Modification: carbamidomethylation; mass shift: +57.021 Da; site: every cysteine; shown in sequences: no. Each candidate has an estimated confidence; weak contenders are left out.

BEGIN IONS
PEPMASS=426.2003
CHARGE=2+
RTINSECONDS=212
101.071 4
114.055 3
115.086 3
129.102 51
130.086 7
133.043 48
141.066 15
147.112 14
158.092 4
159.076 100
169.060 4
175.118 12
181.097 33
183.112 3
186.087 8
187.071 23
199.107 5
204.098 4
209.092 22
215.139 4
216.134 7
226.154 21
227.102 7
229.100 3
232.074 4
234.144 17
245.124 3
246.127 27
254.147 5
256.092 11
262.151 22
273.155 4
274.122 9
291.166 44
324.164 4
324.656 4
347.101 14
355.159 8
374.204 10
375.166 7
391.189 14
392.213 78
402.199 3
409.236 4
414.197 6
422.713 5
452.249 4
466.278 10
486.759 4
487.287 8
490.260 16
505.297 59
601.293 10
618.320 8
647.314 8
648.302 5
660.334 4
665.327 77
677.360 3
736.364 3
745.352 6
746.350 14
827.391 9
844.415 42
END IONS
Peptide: DACLTGSK
Confidence in the match: 0.99
Modifications: only the fixed ones | Formula: C33H58N10O14S | Stretches of unproven order: none
Peak annotations:
y1-H2O 129.102
y1-NH3 130.086
imm. C(cam) 133.043
y1 147.112
a2 159.076
b2-H2O 169.060
b2 187.071
int(LT) 215.139
y2-H2O 216.134
int(AC) 232.074
y2 234.144
int(CL-CO) 246.127
y3-H2O 273.155
int(CL) 274.122
y3 291.166
y6-H2O 2+ 324.164
y6-NH3 2+ 324.656
b3 347.101
y4-H2O 374.204
int(CLT) 375.166
y4 392.213
y5-H2O 487.287
y5 505.297
y6-H2O 647.314
y6-NH3 648.302
y6 665.327
y7 736.364

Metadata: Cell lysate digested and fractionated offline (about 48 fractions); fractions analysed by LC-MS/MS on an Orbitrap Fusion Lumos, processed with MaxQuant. Proteins were proteolysed with trypsin. What were the spectra measured on? Orbitrap Fusion Lumos.